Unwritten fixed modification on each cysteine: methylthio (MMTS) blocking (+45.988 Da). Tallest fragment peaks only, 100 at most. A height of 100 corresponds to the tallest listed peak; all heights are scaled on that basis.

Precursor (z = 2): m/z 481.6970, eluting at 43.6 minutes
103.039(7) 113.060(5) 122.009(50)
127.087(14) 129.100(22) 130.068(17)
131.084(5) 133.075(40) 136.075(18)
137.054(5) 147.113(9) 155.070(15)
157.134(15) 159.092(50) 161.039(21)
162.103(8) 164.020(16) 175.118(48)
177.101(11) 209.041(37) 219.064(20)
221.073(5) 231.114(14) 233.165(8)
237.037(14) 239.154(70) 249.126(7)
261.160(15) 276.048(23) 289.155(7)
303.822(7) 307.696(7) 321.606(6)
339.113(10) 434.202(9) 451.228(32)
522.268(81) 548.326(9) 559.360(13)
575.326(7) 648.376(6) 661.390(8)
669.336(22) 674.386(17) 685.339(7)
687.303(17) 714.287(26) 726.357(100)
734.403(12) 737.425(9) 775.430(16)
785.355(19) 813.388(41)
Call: CSGFAFER
Certainty: high
PTMs: only the fixed ones
Monoisotopic mass: 961.3786 Da
Error: +0.9 ppm
Intensity explained: 43%
Cleavages seen: 6 of 7
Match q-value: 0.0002
From protein: 12S seed storage protein CRB (CRB, P15456)
Protein's organism: Arabidopsis thaliana
Precursor neutral mass: 961.379 Da
Explained peaks: 175.118 [y1+], 451.228 [y3+], 522.268 [y4+], 669.336 [y5+], 726.357 [y6+], 813.388 [y7+], 237.037 [b2+], 434.202 [y3-NH3+], 276.048 [b3-H2O+], 122.009 [a1+], 209.041 [a2+]

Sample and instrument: Sampled organism(s): Arabidopsis thaliana. Sample conditions: extract: anti-GFP immunoprecipitation. The protease here was trypsin. Measurements were performed with Orbitrap Exploris 480 as the instrument.